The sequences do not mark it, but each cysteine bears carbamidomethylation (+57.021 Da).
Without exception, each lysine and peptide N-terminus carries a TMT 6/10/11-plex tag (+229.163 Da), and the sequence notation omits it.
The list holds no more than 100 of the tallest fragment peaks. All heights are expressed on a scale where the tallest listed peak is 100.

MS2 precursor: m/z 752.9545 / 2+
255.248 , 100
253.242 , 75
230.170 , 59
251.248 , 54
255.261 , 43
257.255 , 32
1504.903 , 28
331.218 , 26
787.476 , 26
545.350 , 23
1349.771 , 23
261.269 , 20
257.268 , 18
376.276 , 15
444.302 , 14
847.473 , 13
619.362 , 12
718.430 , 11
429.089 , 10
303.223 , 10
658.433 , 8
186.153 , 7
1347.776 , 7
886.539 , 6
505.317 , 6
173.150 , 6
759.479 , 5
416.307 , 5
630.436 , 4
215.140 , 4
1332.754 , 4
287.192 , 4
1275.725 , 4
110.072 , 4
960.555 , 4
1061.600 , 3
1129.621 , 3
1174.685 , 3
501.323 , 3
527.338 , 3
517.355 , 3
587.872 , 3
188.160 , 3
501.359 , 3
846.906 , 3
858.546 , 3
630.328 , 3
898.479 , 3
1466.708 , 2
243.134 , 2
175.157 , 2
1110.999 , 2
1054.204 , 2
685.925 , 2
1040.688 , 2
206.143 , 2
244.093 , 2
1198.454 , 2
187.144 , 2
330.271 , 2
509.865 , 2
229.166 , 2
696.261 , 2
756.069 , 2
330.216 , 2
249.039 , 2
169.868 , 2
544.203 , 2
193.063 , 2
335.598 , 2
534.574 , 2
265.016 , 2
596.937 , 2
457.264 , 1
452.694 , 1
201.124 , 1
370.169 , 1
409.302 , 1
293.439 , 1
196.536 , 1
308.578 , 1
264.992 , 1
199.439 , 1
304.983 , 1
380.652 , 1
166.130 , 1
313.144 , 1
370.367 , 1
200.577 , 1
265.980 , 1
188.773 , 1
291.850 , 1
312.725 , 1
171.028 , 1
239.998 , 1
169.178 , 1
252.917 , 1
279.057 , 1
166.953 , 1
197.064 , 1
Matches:
1. TITLEVNEK (0.99)
PTMs: only the fixed ones | Precursor mass error: +2.0 ppm | Explained intensity: 36% | Taxon: Cyprinodon variegatus | Observed mass: 1503.894 Da | Order taken from the database: none
Ion assignments: {"230.170": "whole tag", "303.223": "a1", "331.218": "b1", "376.276": "y1", "416.307": "a2", "444.302": "b2", "457.264": "ITLE internal", "505.317": "y2", "517.355": "a3", "527.338": "b3-18", "545.350": "b3", "619.362": "y3", "630.436": "a4", "658.433": "b4", "718.430": "y4", "759.479": "a5", "787.476": "b5", "847.473": "y5", "858.546": "a6", "886.539": "b6", "960.555": "y6", "1061.600": "y7", "1129.621": "b8", "1174.685": "y8", "1504.903": "parent"}

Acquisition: Sample origin: Cyprinodon variegatus. Digest: trypsin. The instrument used was LTQ Orbitrap Elite.